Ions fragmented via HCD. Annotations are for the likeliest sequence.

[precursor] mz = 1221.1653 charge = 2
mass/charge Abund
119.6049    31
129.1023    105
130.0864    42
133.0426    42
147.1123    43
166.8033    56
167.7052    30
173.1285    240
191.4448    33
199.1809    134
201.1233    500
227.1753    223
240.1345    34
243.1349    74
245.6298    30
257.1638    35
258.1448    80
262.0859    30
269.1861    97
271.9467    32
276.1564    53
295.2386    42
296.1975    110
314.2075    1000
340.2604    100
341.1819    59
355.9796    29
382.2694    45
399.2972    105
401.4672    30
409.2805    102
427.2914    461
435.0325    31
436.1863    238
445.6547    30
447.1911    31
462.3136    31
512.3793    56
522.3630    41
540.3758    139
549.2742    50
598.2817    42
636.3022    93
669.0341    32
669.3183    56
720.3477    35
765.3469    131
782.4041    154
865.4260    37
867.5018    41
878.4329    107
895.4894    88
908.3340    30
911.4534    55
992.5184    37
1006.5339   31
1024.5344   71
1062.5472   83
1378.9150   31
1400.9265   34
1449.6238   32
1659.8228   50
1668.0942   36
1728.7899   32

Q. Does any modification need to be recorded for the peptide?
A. Yes (carbamidomethylation on C19).

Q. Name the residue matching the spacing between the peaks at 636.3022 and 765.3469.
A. The gap equals 129.0447 and corresponds to glutamate (E), which has a residue mass of 129.0426.

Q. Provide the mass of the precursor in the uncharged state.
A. Result 2440.316 Da; calc: (m/z − 1.00728) × 2.

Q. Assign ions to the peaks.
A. y1 +K (147.11); y2 +E (276.16); y3 +C[Carbamidomethyl] (436.19); y4 +L (549.27); y5 +S (636.30); y6 +E (765.35); y7 +I (878.43); y9 +AL (1062.55); y14 (1659.82); b2 +SL (201.12); b3 +L (314.21); b4 +L (427.29); b5 +I (540.38); y1-H2O (129.10); y1-NH3 (130.09); y2-H2O (258.14); b3-H2O (296.20); b4-H2O (409.28); b5-H2O (522.36); a2 (173.13); a4 (399.30); a5 (512.38); internal-LL-CO (199.18); internal-LL (227.18); internal-LE (243.13); internal-LLL (340.26); internal-PDK (341.18); internal-PDKQE (598.28); internal-PDKQEA (669.32); C(cam) immonium (133.04)

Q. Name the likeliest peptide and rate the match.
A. SLLLILEPDKQEALIESLC[Carbamidomethyl]EK - 0.99

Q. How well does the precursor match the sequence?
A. By calculation the m/z is 1221.1640, which means an error of +1.1 ppm.

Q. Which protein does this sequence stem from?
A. Eukaryotic translation initiation factor 3 subunit M (EIF3M, Q7L2H7), residues 69 to 89.

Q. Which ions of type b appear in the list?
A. b2, b3, b4 and b5.

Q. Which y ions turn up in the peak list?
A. y1, y2, y3, y4, y5, y6, y7, y9 and y14.